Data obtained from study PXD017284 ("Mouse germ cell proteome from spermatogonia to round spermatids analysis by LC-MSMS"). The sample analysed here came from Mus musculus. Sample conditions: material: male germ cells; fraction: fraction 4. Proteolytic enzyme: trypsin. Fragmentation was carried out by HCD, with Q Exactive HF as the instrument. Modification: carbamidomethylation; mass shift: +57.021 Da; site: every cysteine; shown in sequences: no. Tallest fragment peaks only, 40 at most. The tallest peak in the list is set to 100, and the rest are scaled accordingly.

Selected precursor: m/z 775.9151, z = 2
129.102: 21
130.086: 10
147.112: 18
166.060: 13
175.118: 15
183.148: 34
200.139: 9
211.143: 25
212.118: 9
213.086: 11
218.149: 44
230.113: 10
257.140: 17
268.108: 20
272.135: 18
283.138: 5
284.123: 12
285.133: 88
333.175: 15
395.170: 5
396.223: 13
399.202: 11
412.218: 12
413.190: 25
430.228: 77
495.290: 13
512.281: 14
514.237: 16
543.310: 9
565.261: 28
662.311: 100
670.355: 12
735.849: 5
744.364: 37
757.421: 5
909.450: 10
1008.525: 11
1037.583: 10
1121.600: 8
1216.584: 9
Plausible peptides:
1. FHQTPANIVIPN(deam)AK 0.99
Mods: deamidation on N12; Molecular formula: C71H111N19O20; Calculated mass: 1549.8253 Da; Precursor mass error: -6.2 ppm; Matched intensity: 63%; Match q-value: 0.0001; Protein: Origin recognition complex subunit 1 (Orc1, Q9Z1N2); Organism: Mus musculus; Precursor neutral mass: 1549.816 Da; Residues whose order the peaks leave open: F1-H2, P5-I8
What each peak is: 285.13 b(2), 430.23 y(4), 218.15 y(2), 183.15 IP-CO internal, 211.14 IP internal, 413.19 b(3), 129.10 y(1)-H2O, 147.11 y(1), 257.14 a(2), 514.24 b(4), 333.18 y(3), 396.22 PANI internal, 495.29 PANIV internal, 284.12 PN(deam)A internal, 412.22 y(4)-H2O, 213.09 PN(deam) internal, 1008.53 b(9), 1037.58 y(10), 909.45 b(8), 230.11 QT internal, 130.09 y(1)-NH3, 200.14 y(2)-H2O, 543.31 y(5), 1121.60 b(10), 283.14 PAN internal